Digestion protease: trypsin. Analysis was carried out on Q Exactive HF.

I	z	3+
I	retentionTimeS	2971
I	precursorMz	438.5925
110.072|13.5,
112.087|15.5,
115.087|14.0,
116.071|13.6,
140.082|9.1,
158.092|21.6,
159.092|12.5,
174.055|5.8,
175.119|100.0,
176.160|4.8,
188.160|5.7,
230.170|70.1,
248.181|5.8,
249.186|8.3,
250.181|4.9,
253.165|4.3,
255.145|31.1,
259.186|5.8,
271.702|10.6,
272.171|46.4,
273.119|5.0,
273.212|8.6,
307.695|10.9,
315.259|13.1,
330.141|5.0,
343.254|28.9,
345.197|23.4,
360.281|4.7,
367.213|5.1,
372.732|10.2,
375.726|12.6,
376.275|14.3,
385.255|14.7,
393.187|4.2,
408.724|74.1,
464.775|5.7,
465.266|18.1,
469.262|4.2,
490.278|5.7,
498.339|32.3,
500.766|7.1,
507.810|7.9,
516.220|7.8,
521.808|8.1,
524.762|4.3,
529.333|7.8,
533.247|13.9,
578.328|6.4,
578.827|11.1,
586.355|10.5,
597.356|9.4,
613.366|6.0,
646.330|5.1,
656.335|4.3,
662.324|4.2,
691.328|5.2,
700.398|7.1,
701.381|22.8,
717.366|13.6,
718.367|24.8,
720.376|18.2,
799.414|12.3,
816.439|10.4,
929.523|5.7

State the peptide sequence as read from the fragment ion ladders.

A neutral mass of 1312.756 Da follows from the precursor at m/z 438.5925 with charge 3+.

y series | from C-terminus | start H2O + H+ (19.018):
y1 175.119: +156.101 = R
y2 272.171: +97.052 = P
y3 385.255: +113.084 = L/I
y4 498.339: +113.084 = L/I
y5 613.366: +115.027 = D
y6 700.398: +87.032 = S
Last y ion to MH+: 613.36 = residues not identified by this step

b series read N-terminus first; origin at a proton (1.007):
b1 343.254: +342.247 = L/I with the terminal +229.16
b(n) 816.439: +473.185 = residues not identified by this step
b(n) 929.523: +113.084 = L/I
Between the last b ion and the whole peptide (MH+ - H2O): 366.23 = residues not identified by this step

b 343.254 plus y 700.398 differs from the neutral mass plus two protons by 271.12 = possibly D + R

That gives [TMT6plex]-L{271.12}SDLLPR; these steps do not settle the rest. Mass does not tell L from I, so L stands for either.

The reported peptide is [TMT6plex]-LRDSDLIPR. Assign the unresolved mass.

RD weighs 271.128, for the gap of 271.12.
Total: 1312.767 Da calculated, 1312.756 Da from the precursor.

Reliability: 0.99
Fragment ions:
ion	m/z
y1	175.119
y2	272.171
y3	385.255
y4	498.339
y5	613.366
y6	700.398
b1	343.254
b2(2+)	250.181
b3(2+)	307.695
b5	816.439
b5(2+)	408.724
b6	929.523
b6(2+)	465.266
b7(2+)	521.808
y1-17	158.092
y2-17	255.145
b3-17	597.356
b5-17	799.414
a1	315.259
imm(R-17)	112.087
tag ion	230.170